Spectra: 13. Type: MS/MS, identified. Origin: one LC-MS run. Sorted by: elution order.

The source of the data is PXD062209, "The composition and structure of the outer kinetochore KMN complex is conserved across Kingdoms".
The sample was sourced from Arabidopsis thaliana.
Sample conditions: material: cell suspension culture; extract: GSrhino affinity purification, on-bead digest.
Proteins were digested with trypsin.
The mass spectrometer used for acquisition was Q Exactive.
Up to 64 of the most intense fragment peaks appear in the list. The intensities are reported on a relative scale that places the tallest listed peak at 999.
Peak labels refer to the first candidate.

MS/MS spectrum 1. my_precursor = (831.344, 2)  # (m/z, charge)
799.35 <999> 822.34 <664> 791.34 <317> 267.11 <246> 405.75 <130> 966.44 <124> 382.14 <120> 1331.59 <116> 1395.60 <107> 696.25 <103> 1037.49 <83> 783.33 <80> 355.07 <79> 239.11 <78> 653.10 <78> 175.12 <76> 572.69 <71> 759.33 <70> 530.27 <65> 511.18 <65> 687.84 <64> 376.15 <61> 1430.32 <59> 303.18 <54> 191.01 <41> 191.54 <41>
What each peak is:
175.12,y1 +R
966.44,y9
1395.60,y13
267.11,b2 +HE
382.14,b3 +D
511.18,b4 +E
696.25,b6 +NA
530.27,y5-CH4SO
1331.59,y13-CH4SO
239.11,a2
799.35,prec-CH4SO++
822.34,prec-H2O++
ID: HEDENAGDTVM(ox)GQSR [strong, 90%]
Order not fixed by the main ion series: H1-E2, N5-A6, G7-S14

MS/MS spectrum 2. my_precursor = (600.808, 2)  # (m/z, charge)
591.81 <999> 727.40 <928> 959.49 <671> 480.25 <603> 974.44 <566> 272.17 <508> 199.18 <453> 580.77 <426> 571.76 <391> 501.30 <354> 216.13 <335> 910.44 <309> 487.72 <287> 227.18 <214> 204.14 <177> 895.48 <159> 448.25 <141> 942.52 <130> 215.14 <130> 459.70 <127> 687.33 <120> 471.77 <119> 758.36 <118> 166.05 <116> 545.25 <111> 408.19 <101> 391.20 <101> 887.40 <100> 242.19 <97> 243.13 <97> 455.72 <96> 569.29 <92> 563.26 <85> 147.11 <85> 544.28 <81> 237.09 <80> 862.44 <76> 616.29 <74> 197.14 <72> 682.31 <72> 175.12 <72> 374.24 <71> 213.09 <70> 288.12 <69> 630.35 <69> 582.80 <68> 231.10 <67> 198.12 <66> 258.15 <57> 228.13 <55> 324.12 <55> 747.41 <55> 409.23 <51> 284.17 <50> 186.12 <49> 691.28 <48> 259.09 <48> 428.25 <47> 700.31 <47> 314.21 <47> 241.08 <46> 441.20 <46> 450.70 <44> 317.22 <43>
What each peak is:
147.11,y1 +K
408.19,y3 +M(ox)N
545.25,y4 +H
616.29,y5 +A
687.33,y6 +A
758.36,y7 +A
887.40,y8 +E
974.44,y9 +S
487.72,y9++
227.18,b2 +LI
314.21,b3 +S
910.44,y9-CH4SO
199.18,a2
591.81,prec-H2O++
288.12,int(SEA)
ID: LISEAAAHM(ox)NK [strong, 95%]
Order not fixed by the main ion series: M9-N10
Another precursor seems to contribute: EESKPEPSLGK [z=2] - y2 204.14, b2 259.09, y3 317.22, y5 501.30, y6 630.35, y7 727.40, y9 942.52

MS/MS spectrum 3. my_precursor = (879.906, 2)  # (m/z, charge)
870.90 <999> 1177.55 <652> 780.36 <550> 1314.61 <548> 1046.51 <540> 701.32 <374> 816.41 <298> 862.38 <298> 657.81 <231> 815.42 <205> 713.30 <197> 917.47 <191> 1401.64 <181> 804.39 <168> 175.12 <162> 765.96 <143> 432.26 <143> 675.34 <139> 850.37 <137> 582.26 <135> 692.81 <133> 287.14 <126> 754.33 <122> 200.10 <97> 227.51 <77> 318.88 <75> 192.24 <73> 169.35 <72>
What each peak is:
175.12,y1 +R
432.26,y3 +KE
675.34,y5 +NE
804.39,y6 +E
917.47,y7 +L
1046.51,y8 +E
1177.55,y9 +M
1314.61,y10 +H
657.81,y10++
1401.64,y11 +S
701.32,y11++
780.36,y13++ +SA
200.10,b2 +AQ
287.14,b3 +S
582.26,b6 +ASH
713.30,b7 +M
692.81,y11-NH3++
870.90,prec-H2O++
ID: AQSASHMELENEKER [very strong, 99%]
Order not fixed by the main ion series: A1-Q2, N11-E12, K13-E14

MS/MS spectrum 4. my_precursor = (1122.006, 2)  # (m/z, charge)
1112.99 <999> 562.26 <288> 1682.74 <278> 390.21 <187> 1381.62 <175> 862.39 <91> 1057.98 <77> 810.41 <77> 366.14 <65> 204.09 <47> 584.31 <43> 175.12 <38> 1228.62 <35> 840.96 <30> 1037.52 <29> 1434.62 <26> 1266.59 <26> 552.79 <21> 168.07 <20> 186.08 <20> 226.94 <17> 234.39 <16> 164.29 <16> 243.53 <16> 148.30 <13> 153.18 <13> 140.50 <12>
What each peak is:
175.12,y1 +R
390.21,y3 +TN
562.26,y5 +GD
862.39,y8 +VSN
584.31,b5
810.41,b7 +PE
1266.59,b11
1381.62,b12 +D
1112.99,prec-H2O++
ID: EQLGRPEPETEDVSNGDTNR [strong, 90%]
Order not fixed by the main ion series: E1-R5, P6-E7, P8-E11, V13-N15, G16-D17, T18-N19

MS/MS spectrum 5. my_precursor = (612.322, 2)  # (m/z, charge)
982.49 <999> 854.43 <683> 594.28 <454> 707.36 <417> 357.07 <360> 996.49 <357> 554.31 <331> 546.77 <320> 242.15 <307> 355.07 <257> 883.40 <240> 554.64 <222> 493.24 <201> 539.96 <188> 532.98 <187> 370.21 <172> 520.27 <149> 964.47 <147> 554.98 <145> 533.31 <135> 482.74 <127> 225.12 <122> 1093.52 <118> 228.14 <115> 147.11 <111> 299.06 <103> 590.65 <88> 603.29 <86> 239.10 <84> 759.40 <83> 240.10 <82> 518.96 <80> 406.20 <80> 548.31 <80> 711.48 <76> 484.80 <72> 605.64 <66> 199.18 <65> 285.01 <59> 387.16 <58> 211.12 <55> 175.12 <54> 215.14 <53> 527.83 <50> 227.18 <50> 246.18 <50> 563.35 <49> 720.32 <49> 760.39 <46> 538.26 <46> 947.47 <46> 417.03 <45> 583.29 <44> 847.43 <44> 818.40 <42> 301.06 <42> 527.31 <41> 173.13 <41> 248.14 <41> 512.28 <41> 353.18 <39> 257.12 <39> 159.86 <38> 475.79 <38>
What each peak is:
175.12,y1 +R
406.20,y4 +SSG
493.24,y5 +S
594.28,y6 +T
707.36,y7 +L
854.43,y8 +F
982.49,y9 +Q
242.15,b2 +IQ
370.21,b3 +Q
482.74,y9-H2O++
1093.52,y10-NH3
546.77,y10-H2O++
225.12,b2-NH3
353.18,b3-NH3
215.14,int(LT)
257.12,int(QQ)
ID: IQQFLTSSSGR [very strong, 99%]
Order not fixed by the main ion series: I1-Q2, S8-G10

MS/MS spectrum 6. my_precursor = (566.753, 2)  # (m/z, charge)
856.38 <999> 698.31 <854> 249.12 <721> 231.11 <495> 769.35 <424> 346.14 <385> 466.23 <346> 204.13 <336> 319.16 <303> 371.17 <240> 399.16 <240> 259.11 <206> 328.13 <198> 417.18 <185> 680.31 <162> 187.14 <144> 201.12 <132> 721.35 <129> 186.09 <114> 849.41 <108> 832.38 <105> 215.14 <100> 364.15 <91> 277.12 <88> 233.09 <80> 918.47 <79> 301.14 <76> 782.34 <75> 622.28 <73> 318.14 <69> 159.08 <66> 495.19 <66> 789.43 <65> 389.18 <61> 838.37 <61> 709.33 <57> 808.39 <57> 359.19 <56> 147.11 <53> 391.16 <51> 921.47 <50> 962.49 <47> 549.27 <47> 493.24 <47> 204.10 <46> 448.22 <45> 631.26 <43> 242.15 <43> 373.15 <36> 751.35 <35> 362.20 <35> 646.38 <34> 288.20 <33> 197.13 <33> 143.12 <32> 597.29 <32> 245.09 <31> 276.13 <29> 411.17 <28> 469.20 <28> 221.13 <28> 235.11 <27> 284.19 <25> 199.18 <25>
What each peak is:
147.11,y1 +K
204.13,y2 +G
319.16,y3 +D
466.23,y4 +F
698.31,y6 +MT
769.35,y7 +A
856.38,y8 +S
277.12,b2 +EF
364.15,b3 +S
448.22,y4-H2O
549.27,y5-H2O
680.31,y6-H2O
838.37,y8-H2O
259.11,b2-H2O
346.14,b3-H2O
417.18,b4-H2O
249.12,a2
159.08,int(SA)
233.09,int(MT)
235.11,int(FS)
391.16,int(SAMT)
495.19,int(MTFD)
ID: EFSAMTFDGK [very strong, 99%]
Species: Arabidopsis thaliana
Order not fixed by the main ion series: E1-F2, M5-T6

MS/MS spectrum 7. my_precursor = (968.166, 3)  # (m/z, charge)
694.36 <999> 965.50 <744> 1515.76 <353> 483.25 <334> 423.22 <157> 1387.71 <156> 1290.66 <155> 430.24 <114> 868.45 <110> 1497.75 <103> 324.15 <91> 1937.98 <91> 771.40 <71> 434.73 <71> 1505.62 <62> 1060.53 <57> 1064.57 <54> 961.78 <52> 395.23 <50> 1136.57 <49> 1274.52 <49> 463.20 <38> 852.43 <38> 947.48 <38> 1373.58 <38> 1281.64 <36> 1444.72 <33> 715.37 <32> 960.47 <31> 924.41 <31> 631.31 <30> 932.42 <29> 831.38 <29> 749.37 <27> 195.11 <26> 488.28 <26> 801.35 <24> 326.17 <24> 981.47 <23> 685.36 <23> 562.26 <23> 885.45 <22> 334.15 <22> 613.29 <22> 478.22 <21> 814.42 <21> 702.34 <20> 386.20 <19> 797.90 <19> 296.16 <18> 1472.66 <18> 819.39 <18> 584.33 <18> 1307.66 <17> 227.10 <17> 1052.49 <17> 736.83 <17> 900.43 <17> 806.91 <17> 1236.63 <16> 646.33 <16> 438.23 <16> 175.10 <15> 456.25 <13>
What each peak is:
488.28,y4
771.40,y7 +PAD
386.20,y7++
868.45,y8 +P
434.73,y8++
965.50,y9 +P
483.25,y9++
1064.57,y10 +V
1290.66,y12 +PE
1387.71,y13 +P
694.36,y13++
631.31,b6
831.38,b8 +AE
1060.53,b10 +TK
1444.72,b14
1515.76,b15 +A
806.91,b16++ +P
1937.98,b19 +PEV
685.36,y13-H2O++
814.42,y16-NH3++
613.29,b6-H2O
1497.75,b15-H2O
749.37,b15-H2O++
195.11,int(PP)
227.10,int(PE)
324.15,int(PPE)
326.17,int(PEV)
423.22,int(PPEV)
456.25,int(ETKP)
478.22,int(PPPAD)
ID: FSGPLEAETKPTVSAPPEVPPPADNNLK [strong, 90%]
Order not fixed by the main ion series: F1-E6, A7-E8, T9-K10, P11-S14, P17-E18, P22-D24, N25-K28

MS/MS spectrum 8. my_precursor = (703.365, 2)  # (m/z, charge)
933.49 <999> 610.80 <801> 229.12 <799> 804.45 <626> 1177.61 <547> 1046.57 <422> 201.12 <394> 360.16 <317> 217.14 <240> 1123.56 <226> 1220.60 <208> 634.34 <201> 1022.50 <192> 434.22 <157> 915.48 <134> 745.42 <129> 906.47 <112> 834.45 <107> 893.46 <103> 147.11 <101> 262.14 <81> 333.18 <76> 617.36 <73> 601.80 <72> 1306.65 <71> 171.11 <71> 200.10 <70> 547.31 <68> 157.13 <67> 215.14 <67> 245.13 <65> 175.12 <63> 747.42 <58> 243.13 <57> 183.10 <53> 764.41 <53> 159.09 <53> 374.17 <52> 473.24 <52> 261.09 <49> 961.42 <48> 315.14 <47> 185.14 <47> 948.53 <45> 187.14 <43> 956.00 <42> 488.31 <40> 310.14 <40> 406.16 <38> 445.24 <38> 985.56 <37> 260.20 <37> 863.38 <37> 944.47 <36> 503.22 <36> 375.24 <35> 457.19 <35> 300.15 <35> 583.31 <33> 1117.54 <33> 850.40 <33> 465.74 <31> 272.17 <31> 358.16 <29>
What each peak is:
147.11,y1 +K
262.14,y2 +D
333.18,y3 +A
434.22,y4 +T
547.31,y5 +L
634.34,y6 +S
747.42,y7 +L
804.45,y8 +G
933.49,y9 +E
1046.57,y10 +I
1177.61,y11 +M
1306.65,y12 +E
229.12,b2 +VE
360.16,b3 +M
473.24,b4 +I
915.48,y9-H2O
201.12,a2
445.24,a4
171.11,int(GL)
187.14,int(LT-CO)
215.14,int(LT)
217.14,int(MI-CO)
243.13,int(IE)
245.13,int(MI)
261.09,int(EM)
300.15,int(IEG)
374.17,int(EMI)
503.22,int(EMIE)
ID: VEMIEGLSLTADK [very strong, 99%]
Order not fixed by the main ion series: none
Another precursor seems to contribute: ALPTEEEFEVLK [z=2] - y2 260.20, y7 893.46, y8 1022.50, y9 1123.56, y10 1220.60

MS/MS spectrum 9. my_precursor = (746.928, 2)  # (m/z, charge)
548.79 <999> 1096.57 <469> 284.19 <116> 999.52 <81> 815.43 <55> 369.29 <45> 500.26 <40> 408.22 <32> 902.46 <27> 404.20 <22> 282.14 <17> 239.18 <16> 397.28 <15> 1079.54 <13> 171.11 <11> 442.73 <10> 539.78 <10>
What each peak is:
815.43,y8
408.22,y8++
902.46,y9 +S
999.52,y10 +P
500.26,y10++
1096.57,y11 +P
548.79,y11++
171.11,b2 +LG
284.19,b3 +L
397.28,b4 +I
442.73,y9-H2O++
1079.54,y11-NH3
539.78,y11-H2O++
369.29,a4
282.14,int(PPS)
ID: LGLIPPSPGSALSQR [strong, 90%]
Order not fixed by the main ion series: L1-G2, P8-R15

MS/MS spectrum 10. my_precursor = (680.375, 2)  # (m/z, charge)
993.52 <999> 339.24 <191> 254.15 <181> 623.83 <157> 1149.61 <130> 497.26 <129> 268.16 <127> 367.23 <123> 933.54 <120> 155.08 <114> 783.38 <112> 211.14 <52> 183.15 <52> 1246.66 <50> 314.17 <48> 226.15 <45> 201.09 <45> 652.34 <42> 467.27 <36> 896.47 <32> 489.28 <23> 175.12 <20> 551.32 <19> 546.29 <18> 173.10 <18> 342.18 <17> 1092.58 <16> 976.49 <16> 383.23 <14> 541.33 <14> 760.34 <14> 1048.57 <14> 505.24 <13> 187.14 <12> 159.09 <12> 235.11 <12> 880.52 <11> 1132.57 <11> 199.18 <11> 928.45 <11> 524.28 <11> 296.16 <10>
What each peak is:
175.12,y1 +R
489.28,y4 +VTN
652.34,y5 +Y
783.38,y6 +M
896.47,y7 +I
993.52,y8 +P
497.26,y8++
1092.58,y9 +V
1149.61,y10 +G
1246.66,y11 +P
623.83,y11++
211.14,b2 +IP
268.16,b3 +G
367.23,b4 +V
976.49,y8-NH3
1132.57,y10-NH3
183.15,a2
339.24,a4
155.08,int(PG)
254.15,int(PGV)
342.18,int(PIM)
505.24,int(PIMY)
ID: IPGVPIMYVTNR [very strong, 99%]
Species: Arabidopsis thaliana
Order not fixed by the main ion series: V9-N11

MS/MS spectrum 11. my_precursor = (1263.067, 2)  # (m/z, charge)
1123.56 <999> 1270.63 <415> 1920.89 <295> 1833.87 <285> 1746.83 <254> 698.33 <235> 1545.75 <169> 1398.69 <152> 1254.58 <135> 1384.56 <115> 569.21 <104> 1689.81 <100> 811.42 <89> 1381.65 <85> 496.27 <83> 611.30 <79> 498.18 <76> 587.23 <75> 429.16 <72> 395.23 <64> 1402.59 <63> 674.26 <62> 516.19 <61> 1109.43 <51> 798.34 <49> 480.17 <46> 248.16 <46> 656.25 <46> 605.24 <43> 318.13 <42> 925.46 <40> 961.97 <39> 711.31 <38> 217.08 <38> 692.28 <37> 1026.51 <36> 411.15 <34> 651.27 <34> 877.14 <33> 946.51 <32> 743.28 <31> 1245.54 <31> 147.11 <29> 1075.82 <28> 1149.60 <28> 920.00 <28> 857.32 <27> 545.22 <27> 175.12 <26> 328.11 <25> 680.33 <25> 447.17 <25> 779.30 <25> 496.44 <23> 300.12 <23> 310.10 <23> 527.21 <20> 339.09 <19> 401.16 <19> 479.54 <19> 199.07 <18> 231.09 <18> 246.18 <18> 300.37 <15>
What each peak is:
147.11,y1 +K
248.16,y2 +T
395.23,y3 +F
496.27,y4 +T
611.30,y5 +D
698.33,y6 +S
811.42,y7 +L
925.46,y8 +N
1026.51,y9 +T
1123.56,y10 +P
1270.63,y11 +F
1398.69,y12 +Q
1545.75,y13 +F
1689.81,y15 +GS
1746.83,y16 +G
1833.87,y17 +S
1920.89,y18 +S
231.09,b2 +ET
447.17,b4 +DT
605.24,b6 +SA
692.28,b7 +S
779.30,b8 +S
680.33,y6-H2O
1381.65,y12-NH3
328.11,b3-H2O
429.16,b4-H2O
516.19,b5-H2O
587.23,b6-H2O
674.26,b7-H2O
1109.43,b12-H2O
1384.56,b14-H2O
318.13,a3
199.07,int(TD-H2O)
217.08,int(TD)
ID: ETDTSASSGGSFQFPTNLSDTFTK [very strong, 99%]
Order not fixed by the main ion series: E1-T2, D3-T4, S5-A6, G10-S11

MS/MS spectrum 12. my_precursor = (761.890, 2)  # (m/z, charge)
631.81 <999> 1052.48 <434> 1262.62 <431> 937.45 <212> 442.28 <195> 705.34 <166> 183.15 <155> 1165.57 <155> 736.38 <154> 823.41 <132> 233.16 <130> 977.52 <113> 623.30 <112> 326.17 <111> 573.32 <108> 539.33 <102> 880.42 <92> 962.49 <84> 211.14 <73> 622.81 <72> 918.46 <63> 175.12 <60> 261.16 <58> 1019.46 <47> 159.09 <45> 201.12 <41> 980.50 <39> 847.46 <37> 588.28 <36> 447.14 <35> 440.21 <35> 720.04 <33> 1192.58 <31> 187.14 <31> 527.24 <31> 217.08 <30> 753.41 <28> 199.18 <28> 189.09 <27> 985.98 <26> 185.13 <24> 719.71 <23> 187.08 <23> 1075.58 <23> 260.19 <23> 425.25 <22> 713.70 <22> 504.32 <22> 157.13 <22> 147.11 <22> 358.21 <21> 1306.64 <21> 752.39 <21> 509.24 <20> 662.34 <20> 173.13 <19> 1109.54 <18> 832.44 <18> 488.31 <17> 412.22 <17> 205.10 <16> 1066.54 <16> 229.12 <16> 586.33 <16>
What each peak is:
175.12,y1 +R
442.28,y4 +PAV
573.32,y5 +M
736.38,y6 +Y
823.41,y7 +S
937.45,y8 +N
1052.48,y9 +D
1165.57,y10 +L
1262.62,y11 +P
631.81,y11++
705.34,y12++ +F
261.16,b2 +IF
358.21,b3 +P
425.25,y4-NH3
622.81,y11-H2O++
623.30,y11-NH3++
233.16,a2
183.15,int(PL-CO)
201.12,int(LD-CO)
211.14,int(PL)
229.12,int(LD)
326.17,int(PLD)
440.21,int(PLDN)
527.24,int(PLDNS)
ID: IFPLDNSYMPAVR [very strong, 99%]
Order not fixed by the main ion series: P10-V12

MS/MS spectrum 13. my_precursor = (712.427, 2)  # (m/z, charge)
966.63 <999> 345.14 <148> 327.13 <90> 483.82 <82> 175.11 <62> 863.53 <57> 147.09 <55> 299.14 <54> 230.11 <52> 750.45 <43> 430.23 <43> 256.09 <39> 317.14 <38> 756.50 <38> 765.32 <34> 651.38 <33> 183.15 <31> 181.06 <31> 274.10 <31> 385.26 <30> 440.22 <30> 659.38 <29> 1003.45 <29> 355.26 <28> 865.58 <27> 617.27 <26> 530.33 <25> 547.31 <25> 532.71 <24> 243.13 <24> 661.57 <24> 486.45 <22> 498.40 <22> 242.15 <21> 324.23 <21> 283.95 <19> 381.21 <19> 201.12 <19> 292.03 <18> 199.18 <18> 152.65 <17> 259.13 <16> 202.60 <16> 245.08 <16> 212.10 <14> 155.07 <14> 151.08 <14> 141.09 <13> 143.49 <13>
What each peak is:
530.33,y4
756.50,y6 +LI
966.63,y8 +PL
483.82,y8++
274.10,b3 +ESG
345.14,b4 +A
256.09,b3-H2O
327.13,b4-H2O
440.22,b5-H2O
317.14,a4
242.15,int(GAI)
243.13,int(IE)
324.23,int(IPL)
ID: ESGAIPLLIELLR [strong, 85%]
Species: Arabidopsis thaliana
Order not fixed by the main ion series: E1-G3, P6-L7, E10-R13